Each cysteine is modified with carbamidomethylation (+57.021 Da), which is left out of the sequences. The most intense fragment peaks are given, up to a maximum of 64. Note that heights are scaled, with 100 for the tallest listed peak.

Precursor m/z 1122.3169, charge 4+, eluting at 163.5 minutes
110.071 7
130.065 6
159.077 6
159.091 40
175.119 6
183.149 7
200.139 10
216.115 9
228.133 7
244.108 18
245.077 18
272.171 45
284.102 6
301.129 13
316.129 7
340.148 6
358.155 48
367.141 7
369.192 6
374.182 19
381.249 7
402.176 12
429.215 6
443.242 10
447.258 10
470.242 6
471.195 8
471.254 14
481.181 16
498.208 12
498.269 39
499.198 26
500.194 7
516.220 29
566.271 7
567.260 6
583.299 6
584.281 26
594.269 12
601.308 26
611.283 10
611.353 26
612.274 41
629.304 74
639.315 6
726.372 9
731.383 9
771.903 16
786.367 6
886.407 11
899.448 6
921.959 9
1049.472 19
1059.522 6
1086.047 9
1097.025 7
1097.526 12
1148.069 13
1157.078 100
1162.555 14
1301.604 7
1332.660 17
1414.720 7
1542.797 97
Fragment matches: imm H 110.07; imm W 159.09; y4 447.26; b10++ 594.27; y6 731.38; y15++ 921.96; y9 1059.52; y19-H2O++ 1148.07; y19++ 1157.08; y11 1301.60; y12 1414.72
Assignment: [+42.0106]-DCHLAQVPSHTVVARSMGGKEDLIWELLNQAQEHFGKDK [uncertain, 60%] or none of these [uncertain, 40%]
Precursor neutral mass: 4485.238 Da

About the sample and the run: Source organism: Homo sapiens. Peptides were generated by digestion with trypsin. Fragmentation method: HCD.